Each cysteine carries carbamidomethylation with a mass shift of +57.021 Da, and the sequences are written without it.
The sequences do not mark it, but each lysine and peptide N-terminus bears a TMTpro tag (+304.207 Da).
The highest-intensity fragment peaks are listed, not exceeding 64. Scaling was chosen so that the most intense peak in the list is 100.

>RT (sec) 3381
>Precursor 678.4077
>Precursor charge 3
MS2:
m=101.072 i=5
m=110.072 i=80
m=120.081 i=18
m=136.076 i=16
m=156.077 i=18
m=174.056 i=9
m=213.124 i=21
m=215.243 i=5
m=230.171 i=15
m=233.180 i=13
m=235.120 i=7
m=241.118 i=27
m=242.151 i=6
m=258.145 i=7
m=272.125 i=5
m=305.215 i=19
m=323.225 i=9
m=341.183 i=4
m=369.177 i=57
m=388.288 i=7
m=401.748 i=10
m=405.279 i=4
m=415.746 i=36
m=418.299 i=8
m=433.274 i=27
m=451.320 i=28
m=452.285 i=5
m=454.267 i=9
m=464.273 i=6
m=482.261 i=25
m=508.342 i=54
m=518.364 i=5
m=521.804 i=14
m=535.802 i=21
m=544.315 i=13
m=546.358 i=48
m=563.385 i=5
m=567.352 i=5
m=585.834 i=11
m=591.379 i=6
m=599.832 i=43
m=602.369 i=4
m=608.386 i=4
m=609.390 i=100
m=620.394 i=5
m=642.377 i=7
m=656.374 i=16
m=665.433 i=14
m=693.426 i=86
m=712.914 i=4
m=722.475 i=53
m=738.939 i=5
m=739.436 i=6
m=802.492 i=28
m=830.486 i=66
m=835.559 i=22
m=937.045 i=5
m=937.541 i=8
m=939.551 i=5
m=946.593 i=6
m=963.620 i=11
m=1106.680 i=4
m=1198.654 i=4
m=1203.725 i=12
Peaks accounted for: 451.320 y1 +K, 508.342 y2 +G, 609.390 y3 +T, 722.475 y4 +I, 835.559 y5 +L, 963.620 y6 +Q, 1106.680 y7 +E(+14.02), 1203.725 y8 +P, 602.369 y8^2+, 433.274 b1 +Q, 546.358 b2 +L, 693.426 b3 +F, 830.486 b4 +H, 415.746 b4^2+, 464.273 b5^2+ +P, 535.802 b6^2+ +E(+14.02), 1198.654 b7 +Q, 599.832 b7^2+, 656.374 b8^2+ +L, 712.914 b9^2+ +I, 591.379 y3-H2O, 946.593 y6-NH3, 405.279 a1, 518.364 a2, 665.433 a3, 802.492 a4, 213.124 int(PE(+14.02)-CO), 235.120 int(HP), 241.118 int(PE(+14.02)), 242.151 int(QL), 272.125 int(E(+14.02)Q), 369.177 int(PE(+14.02)Q), 482.261 int(PE(+14.02)QL), 101.072 imm(Q), 110.072 imm(H), 120.081 imm(F), 305.215 cleaved tag
Candidate peptides:
1. QLFHPE(+14.02)QLITGK, 80%
2. QIFHPE(+14.02)QLITGK, 10%
These differ only by I and L, which have the same mass.

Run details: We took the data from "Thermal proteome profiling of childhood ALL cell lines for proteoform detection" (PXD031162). The sample analysed here came from Homo sapiens. Recorded for this sample: material: cells; health: childhood B cell precursor acute lymphoblastic leukemia; extract: soluble protein after heat treatment; fraction: 55. Cleavage enzyme: trypsin. Instrument: Q Exactive HF; fragmentation: HCD.